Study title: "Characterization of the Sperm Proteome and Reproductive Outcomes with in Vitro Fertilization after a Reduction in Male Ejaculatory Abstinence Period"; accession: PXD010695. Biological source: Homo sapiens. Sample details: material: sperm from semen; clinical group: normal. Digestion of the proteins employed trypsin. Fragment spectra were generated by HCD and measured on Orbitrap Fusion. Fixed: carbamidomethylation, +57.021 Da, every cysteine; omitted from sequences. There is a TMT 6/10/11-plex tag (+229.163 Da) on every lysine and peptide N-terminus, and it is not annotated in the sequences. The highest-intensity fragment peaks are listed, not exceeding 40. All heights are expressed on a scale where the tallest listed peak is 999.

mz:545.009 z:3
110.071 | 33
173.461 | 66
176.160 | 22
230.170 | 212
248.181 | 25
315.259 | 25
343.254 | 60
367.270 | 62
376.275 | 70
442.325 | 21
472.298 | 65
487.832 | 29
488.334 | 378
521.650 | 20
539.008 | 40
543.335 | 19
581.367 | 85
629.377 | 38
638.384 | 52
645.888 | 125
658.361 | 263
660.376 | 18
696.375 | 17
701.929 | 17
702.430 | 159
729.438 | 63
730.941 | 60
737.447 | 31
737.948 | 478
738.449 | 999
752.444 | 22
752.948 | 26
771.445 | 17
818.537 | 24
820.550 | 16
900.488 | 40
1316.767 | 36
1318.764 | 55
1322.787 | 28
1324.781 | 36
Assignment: LEADLEKK 99%
Mods: only the fixed ones; Calculated monoisotopic mass: 1632.0067 Da; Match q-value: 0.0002; Source protein: Glutamine--tRNA ligase (QARS1, P47897); Position in protein: 181-188; Protein's organism: Homo sapiens
Peak annotations: y1 (376.275), y2^2 (367.270), y4^2 (488.334), y6^2 (581.367), y7^2 (645.888), b1 (343.254), b2 (472.298), b3 (543.335), b4 (658.361), b5 (771.445), b6 (900.488), b7^2 (629.377), a1 (315.259), parent-H2O^3 (539.008), tag ion (230.170)